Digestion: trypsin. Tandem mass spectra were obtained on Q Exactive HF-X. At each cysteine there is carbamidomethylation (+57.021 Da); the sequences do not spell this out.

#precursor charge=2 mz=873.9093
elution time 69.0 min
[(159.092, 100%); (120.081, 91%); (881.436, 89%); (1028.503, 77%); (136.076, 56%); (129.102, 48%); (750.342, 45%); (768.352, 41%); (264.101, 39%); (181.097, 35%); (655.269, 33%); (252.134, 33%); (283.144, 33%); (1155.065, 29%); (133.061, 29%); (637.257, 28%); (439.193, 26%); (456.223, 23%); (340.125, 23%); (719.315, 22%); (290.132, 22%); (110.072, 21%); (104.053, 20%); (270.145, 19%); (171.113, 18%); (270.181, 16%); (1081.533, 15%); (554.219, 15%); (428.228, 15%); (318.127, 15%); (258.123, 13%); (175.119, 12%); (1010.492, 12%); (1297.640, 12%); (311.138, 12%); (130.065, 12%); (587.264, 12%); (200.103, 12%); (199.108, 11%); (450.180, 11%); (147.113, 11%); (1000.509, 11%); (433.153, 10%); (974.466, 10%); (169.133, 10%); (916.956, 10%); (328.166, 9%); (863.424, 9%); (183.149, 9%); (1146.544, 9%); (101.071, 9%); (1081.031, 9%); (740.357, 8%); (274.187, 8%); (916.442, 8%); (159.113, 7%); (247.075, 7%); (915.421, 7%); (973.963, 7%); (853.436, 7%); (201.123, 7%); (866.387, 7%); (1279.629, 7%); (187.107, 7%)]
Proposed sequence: DSHVDTILFPTAWMN
Estimated probability: 99%
Mass error: -2.4 ppm | Bonds covered: 10 of 14 | Termini: one end was not made by the enzyme | Stretches of unproven order: D1-H3, P10-A12
Fragment ions: immonium M = 104.053 | immonium H = 110.072 | immonium F = 120.081 | y1+ = 133.061 | immonium W = 159.092 | internal-PT-CO = 171.113 | internal-PT-H2O = 181.097 | internal-PT = 199.108 | y2-NH3+ = 247.075 | internal-PTA-H2O = 252.134 | internal-AW = 258.123 | y2+ = 264.101 | internal-PTA = 270.145 | internal-WM-CO = 290.132 | internal-WM = 318.127 | b3+ = 340.125 | y3-NH3+ = 433.153 | b4+ = 439.193 | y3+ = 450.180 | internal-PTAW = 456.223 | b5+ = 554.219 | internal-PTAWM = 587.264 | b6-H2O+ = 637.257 | b6+ = 655.269 | y6+ = 719.315 | a7+ = 740.357 | b7-H2O+ = 750.342 | b7+ = 768.352 | a8+ = 853.436 | b8-H2O+ = 863.424 | y7+ = 866.387 | b8+ = 881.436 | a9+ = 1000.509 | b9-H2O+ = 1010.492 | b9+ = 1028.503 | b12-H2O+ = 1279.629 | b12+ = 1297.640